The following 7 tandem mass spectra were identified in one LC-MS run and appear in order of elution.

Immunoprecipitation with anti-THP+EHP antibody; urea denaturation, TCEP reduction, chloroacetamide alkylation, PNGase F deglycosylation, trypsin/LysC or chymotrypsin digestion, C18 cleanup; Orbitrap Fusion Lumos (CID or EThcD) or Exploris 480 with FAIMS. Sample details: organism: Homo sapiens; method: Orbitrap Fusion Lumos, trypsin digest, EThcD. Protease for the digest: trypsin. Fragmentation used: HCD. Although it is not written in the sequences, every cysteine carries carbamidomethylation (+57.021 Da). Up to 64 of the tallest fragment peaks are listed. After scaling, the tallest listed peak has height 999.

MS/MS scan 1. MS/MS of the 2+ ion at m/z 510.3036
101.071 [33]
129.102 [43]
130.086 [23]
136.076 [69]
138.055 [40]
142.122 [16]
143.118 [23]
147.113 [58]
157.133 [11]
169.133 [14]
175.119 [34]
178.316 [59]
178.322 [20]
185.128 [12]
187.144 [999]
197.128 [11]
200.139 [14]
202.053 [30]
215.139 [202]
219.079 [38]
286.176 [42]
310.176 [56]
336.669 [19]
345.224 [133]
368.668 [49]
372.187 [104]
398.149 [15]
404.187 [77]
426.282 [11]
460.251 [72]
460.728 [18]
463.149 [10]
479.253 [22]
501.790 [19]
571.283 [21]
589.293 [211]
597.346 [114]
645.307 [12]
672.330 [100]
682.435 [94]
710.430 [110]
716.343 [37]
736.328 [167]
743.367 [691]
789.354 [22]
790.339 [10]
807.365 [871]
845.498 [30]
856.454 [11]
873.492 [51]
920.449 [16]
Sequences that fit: {"RGIVGNIYK": "very likely, 90%"}
Modified residues: none
Chemical formula: C46H78N14O12
Share of listed intensity explained: 14%
Fragment ions: 129.102 [y1-H2O+]; 130.086 [y1-NH3+]; 136.076 [imm Y]; 147.113 [y1+]; 310.176 [y2+]; 426.282 [b4+]; 501.790 [prec-NH3++]; 597.346 [b6+]; 682.435 [a7+]; 710.430 [b7+]; 845.498 [a8+]; 873.492 [b8+]
Looks chimeric with: TIAM[+15.9949]EDGLR/2 at m/z 511.25, with 175.119 [y1+]; 215.139 [b2+]; 286.176 [b3+]; 345.224 [y3+]; 460.251 [y4+]; 589.293 [y5+]; 736.328 [y6+]; 807.365 [y7+]; 920.449 [y8+]

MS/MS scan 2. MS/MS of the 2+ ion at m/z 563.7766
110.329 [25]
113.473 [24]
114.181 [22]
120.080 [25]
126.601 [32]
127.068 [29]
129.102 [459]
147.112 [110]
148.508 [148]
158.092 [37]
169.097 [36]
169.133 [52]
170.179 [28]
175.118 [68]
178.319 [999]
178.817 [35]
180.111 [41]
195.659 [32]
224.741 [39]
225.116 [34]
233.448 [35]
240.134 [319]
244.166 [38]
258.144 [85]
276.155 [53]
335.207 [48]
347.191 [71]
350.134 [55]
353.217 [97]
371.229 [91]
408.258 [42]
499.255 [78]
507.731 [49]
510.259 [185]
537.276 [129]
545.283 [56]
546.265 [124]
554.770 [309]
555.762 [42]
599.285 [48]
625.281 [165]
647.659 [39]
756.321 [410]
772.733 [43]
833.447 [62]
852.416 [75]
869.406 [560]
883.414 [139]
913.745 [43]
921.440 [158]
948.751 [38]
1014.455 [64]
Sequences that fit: {"EKLMDYAEK": "near certain, 99%"}
Modified residues: none
Chemical formula: C49H79N11O17S
Share of listed intensity explained: 51%
Fragment ions: 129.102 [y1-H2O+]; 147.112 [y1+]; 240.134 [b2-H2O+]; 258.144 [b2+]; 276.155 [y2+]; 347.191 [y3+]; 350.134 [internal DYA]; 353.217 [b3-H2O+]; 371.229 [b3+]; 499.255 [y8++]; 510.259 [y4+]; 554.770 [prec-H2O++]; 599.285 [b5-H2O+]; 625.281 [y5+]; 756.321 [y6+]; 869.406 [y7+]

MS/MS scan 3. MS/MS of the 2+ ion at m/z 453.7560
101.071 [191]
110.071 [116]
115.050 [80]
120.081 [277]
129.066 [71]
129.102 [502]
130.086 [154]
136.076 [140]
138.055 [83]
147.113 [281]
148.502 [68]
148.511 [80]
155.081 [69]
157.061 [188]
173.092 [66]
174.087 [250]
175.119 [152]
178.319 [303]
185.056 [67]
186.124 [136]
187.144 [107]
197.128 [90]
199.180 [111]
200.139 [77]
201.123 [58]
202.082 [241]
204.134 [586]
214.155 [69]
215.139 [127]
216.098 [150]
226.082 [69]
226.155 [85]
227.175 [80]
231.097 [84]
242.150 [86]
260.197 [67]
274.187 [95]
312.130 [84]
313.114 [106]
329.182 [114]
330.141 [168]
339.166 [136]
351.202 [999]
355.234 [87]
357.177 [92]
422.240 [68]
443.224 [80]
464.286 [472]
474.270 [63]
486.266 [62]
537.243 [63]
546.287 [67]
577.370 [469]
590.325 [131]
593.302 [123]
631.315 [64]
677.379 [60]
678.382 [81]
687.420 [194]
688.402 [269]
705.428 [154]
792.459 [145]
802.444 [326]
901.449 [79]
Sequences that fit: {"NSQLIFGK": "near certain, 99%"}
Modified residues: none
Chemical formula: C41H67N11O12
Share of listed intensity explained: 62%
Fragment ions: 101.071 [imm Q]; 120.081 [imm F]; 129.102 [y1-H2O+]; 130.086 [y1-NH3+]; 147.113 [y1+]; 174.087 [a2+]; 185.056 [b2-NH3+]; 186.124 [y2-H2O+]; 199.180 [internal LI-CO]; 202.082 [b2+]; 204.134 [y2+]; 214.155 [internal QL-CO]; 216.098 [internal SQ]; 227.175 [internal LI]; 242.150 [internal QL]; 312.130 [b3-H2O+]; 313.114 [b3-NH3+]; 329.182 [internal SQL]; 330.141 [b3+]; 351.202 [y3+]; 355.234 [internal QLI]; 443.224 [b4+]; 464.286 [y4+]; 577.370 [y5+]; 688.402 [y6-NH3+]; 705.428 [y6+]; 792.459 [y7+]

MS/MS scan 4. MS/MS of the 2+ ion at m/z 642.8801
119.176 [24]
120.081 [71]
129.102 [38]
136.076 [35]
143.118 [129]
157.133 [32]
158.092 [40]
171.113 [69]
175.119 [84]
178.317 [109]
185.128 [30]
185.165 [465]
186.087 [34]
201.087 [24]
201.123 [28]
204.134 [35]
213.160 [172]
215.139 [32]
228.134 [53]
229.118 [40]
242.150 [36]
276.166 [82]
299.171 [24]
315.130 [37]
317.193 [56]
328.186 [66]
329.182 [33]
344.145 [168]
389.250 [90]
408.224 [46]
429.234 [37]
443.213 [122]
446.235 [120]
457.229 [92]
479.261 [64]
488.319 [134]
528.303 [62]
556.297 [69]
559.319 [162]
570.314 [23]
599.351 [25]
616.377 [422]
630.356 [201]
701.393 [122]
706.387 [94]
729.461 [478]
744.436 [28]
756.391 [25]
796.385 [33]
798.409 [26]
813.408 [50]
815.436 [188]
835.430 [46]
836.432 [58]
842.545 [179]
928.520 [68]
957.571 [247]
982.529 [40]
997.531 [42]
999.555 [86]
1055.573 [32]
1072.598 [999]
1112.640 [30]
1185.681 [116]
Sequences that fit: {"VLDDLIQVLTR": "near certain, 99%"}
Modified residues: none
Chemical formula: C57H101N15O18
Share of listed intensity explained: 65%
Fragment ions: 158.092 [y1-NH3+]; 175.119 [y1+]; 185.165 [a2+]; 201.123 [internal LD-CO]; 213.160 [b2+]; 215.139 [internal LT]; 228.134 [internal QV]; 229.118 [internal LD]; 242.150 [internal IQ]; 276.166 [y2+]; 328.186 [b3+]; 344.145 [internal LDD]; 389.250 [y3+]; 443.213 [b4+]; 457.229 [internal LDDL]; 488.319 [y4+]; 528.303 [a5+]; 556.297 [b5+]; 599.351 [y5-NH3+]; 616.377 [y5+]; 729.461 [y6+]; 842.545 [y7+]; 957.571 [y8+]; 1055.573 [y9-NH3+]; 1072.598 [y9+]; 1185.681 [y10+]

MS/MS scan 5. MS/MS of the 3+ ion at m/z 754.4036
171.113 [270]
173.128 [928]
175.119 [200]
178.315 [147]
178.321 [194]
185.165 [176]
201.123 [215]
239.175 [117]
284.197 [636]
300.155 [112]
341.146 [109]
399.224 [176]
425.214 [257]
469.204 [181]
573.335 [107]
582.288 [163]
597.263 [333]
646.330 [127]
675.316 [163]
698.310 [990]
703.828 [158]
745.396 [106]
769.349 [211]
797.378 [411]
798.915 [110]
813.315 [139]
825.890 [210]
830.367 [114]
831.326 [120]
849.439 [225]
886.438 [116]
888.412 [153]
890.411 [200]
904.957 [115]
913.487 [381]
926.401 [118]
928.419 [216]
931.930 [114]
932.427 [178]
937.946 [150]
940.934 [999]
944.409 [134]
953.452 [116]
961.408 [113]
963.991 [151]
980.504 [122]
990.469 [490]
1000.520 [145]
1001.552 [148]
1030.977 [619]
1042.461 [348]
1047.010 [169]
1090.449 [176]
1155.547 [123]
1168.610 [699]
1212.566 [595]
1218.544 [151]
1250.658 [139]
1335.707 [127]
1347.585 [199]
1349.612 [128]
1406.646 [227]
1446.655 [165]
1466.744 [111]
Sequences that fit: {"VLDALPGADQIPASPAVGIWDR": "very likely, 90%"}
Modified residues: none
Chemical formula: C102H161N27O31
Share of listed intensity explained: 14%
Fragment ions: 175.119 [y1+]; 185.165 [a2+]; 399.224 [b4+]; 646.330 [y5+]; 745.396 [y6+]; 913.487 [y8+]; 980.504 [b10+]; 1000.520 [y9+]; 1168.610 [y11+]
Looks chimeric with: GLLVTELMGHGLNMVTGDYSR/3 at m/z 755.05, with 171.113 [b2+]; 284.197 [b3+]; 425.214 [y3+]; 597.263 [y5+]; 698.310 [y6+]; 797.378 [y7+]; 928.419 [y8+]; 1042.461 [y9+]; 1155.547 [y10+]; 1212.566 [y11+]; 1335.707 [b13+]; 1406.646 [y13+]; 1466.744 [b14+]

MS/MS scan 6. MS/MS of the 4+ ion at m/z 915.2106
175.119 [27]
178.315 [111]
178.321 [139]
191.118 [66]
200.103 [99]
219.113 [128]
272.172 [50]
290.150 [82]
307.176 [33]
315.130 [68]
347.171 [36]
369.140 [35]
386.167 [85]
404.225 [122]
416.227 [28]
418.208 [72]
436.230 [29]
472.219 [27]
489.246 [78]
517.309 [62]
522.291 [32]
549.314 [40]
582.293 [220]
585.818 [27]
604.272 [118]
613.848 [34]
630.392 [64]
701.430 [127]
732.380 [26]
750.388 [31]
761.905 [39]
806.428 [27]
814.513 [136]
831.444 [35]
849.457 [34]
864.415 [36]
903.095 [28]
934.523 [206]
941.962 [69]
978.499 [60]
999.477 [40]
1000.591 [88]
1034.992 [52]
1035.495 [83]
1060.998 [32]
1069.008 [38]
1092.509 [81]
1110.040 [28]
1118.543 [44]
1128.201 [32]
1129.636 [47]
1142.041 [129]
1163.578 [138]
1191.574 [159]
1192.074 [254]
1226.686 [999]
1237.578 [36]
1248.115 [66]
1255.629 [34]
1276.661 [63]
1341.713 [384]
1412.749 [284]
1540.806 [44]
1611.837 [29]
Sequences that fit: {"HNLALGGSVENAIVVDADGVLNEDGLRYEDEFVK": "very likely, 90%"}
Modified residues: none
Chemical formula: C159H249N43O56
Share of listed intensity explained: 30%
Fragment ions: 315.130 [internal ENA]; 416.227 [b9-H2O++]; 436.230 [b4+]; 522.291 [y4+]; 549.314 [b5+]; 582.293 [b12++]; 732.380 [b8-H2O+]; 750.388 [b8+]; 831.444 [b9-H2O+]; 849.457 [b9+]; 941.962 [y16++]; 978.499 [b10+]; 999.477 [y17++]; 1034.992 [y18++]; 1035.495 [y18++ 13C]; 1092.509 [y19++]; 1142.041 [y20++]; 1163.578 [b12+]; 1191.574 [y21++]; 1192.074 [y21++ 13C]; 1248.115 [y22++]; 1255.629 [y10+]; 1276.661 [b13+]

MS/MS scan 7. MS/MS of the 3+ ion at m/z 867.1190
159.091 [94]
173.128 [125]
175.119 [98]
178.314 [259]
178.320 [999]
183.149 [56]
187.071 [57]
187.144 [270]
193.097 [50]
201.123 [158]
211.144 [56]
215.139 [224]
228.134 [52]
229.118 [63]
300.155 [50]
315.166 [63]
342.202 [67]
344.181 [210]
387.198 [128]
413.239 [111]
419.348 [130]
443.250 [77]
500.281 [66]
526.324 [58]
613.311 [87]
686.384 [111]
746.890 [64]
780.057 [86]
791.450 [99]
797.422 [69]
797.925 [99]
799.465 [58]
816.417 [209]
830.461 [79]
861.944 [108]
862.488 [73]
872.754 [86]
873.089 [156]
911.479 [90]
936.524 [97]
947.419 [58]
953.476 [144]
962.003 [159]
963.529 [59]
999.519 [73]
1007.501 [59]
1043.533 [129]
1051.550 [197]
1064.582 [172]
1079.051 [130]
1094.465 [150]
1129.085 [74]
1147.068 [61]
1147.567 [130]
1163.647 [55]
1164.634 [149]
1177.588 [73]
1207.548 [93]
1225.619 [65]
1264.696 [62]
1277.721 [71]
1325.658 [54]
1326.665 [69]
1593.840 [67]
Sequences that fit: {"TLEVAYTVEGMQLIDHLSVLPDR": "near certain, 99%"}
Modified residues: none
Chemical formula: C115H187N29O37S
Share of listed intensity explained: 38%
Fragment ions: 175.119 [y1+]; 187.144 [a2+]; 215.139 [b2+]; 300.155 [internal EVA]; 342.202 [internal LEV]; 344.181 [b3+]; 387.198 [y3+]; 413.239 [internal LEVA]; 443.250 [b4+]; 500.281 [y4+]; 686.384 [y6+]; 797.422 [y14++]; 797.925 [y14++ 13C]; 799.465 [y7+]; 861.944 [y15++]; 911.479 [y16++]; 936.524 [y8+]; 962.003 [y17++]; 1043.533 [y18++]; 1051.550 [y9+]; 1079.051 [y19++]; 1164.634 [y10+]; 1277.721 [y11+]; 1593.840 [y14+]